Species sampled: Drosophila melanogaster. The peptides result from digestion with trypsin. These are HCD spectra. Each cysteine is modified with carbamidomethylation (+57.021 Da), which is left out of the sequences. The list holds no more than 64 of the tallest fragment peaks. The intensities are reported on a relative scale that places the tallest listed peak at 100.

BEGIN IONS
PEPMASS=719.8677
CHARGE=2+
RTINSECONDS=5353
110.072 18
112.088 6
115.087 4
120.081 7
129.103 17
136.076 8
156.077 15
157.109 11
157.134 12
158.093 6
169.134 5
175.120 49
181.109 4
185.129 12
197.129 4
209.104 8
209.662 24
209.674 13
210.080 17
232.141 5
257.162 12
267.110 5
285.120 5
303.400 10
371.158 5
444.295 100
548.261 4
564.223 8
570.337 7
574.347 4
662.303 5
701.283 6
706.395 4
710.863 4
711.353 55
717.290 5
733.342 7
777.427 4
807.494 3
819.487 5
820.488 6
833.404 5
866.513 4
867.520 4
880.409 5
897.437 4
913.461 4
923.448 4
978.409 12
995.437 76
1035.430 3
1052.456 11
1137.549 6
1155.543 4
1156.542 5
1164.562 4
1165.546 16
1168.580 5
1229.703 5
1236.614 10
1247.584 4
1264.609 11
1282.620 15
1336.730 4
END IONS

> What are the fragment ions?
y1 +R (175.12), y4 +GLV (444.30), y6 +FD (706.40), y7 +A (777.43), y10 +YNN (1168.58), y11 +N (1282.62), b4 (548.26), b5 +N (662.30), b6 +A (733.34), b7 +F (880.41), b8 +D (995.44), b9 +G (1052.46), b10 +L (1165.55), b11 +V (1264.61), y1-H2O (157.11), y1-NH3 (158.09), y2-NH3 (257.16), b8-NH3 (978.41), b9-NH3 (1035.43), b11-NH3 (1247.58), a10 (1137.55), a11 (1236.61), precursor-H2O^2 (710.86), precursor-NH3^2 (711.35), imm(R-NH3) (112.09), imm(F) (120.08), imm(Y) (136.08)

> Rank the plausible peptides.
RNYNNAFDGLVR
P(correct): 0.99
Could also be: n/a

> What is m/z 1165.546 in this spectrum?
Identity of m/z 1165.546: b10 - the first 10 residues (RNYNNAFDGL), charge 1+.

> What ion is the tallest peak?
The annotation at m/z 444.295 is y4, which stands for the last 4 residues (GLVR), charge 1+.

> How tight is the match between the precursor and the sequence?
Calculation gives m/z 719.8629, hence an error of +6.6 ppm.